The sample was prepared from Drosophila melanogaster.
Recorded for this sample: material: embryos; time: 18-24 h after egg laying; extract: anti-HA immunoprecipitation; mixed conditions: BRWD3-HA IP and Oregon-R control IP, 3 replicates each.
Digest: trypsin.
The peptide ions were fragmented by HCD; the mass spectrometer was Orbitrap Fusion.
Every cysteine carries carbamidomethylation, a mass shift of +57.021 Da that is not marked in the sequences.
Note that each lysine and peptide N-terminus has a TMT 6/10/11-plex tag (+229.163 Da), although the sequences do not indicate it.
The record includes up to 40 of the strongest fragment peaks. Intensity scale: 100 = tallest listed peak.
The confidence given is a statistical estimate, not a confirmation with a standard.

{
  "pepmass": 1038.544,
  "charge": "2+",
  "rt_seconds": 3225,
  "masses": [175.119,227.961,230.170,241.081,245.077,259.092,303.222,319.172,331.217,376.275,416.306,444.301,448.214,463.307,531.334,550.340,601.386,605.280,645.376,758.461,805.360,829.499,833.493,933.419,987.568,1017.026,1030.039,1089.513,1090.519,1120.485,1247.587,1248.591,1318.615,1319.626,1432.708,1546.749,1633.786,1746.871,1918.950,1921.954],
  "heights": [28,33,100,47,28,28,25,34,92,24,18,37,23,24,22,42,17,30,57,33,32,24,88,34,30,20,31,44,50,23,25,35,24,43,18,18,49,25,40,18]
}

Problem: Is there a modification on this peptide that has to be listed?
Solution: The answer is no.

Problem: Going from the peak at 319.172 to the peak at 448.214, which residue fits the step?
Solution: The separation is 129.042, consistent with glutamate (E) at residue mass 129.043.

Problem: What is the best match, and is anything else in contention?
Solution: TISNLAGTPVTNTEEGSR, probability 99%

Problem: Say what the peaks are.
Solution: 230.170 = cleaved tag | 331.217 = b1 | 645.376 = b4 | 1090.519 = y10 13C | 1089.513 = y10 | 444.301 = b2 | 1248.591 = y12 13C | 319.172 = y3 | 758.461 = b5 | 987.568 = b8 | 175.119 = y1 | 1247.587 = y12 | 303.222 = a1 | 829.499 = b6 | 1318.615 = y13 | 448.214 = y4 | 531.334 = b3 | 416.306 = a2